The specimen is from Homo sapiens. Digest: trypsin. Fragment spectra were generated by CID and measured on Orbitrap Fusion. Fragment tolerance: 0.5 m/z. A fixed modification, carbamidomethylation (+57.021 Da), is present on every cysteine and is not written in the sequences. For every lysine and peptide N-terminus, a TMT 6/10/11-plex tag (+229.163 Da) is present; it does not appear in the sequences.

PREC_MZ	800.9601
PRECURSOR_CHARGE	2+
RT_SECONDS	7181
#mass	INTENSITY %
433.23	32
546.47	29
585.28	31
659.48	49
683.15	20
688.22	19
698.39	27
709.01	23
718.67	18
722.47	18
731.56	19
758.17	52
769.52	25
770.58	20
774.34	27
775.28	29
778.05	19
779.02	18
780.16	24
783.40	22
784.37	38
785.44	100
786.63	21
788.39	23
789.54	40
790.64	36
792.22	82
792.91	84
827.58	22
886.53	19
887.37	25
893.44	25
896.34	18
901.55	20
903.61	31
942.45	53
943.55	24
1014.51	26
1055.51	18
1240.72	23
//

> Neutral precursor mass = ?
The neutral mass is 1599.906 Da, from (m/z − 1.00728) × 2.

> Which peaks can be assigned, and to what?
* 433.23 = y2
* 546.47 = y3
* 659.48 = y4
* 903.61 = y6
* 1240.72 = y9
* 585.28 = b3
* 698.39 = b4
* 942.45 = b6
* 1055.51 = b7
* 886.53 = y6-NH3
* 792.22 = parent-H2O++
* 792.91 = parent-NH3++
* 943.55 = b6 isotope

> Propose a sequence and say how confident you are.
MSHLEDILGK (99%)

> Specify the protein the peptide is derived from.
SUN domain-containing protein 1 (SUN1, O94901), residues 435 to 444.

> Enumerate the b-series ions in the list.
b3, b4, b6 and b7.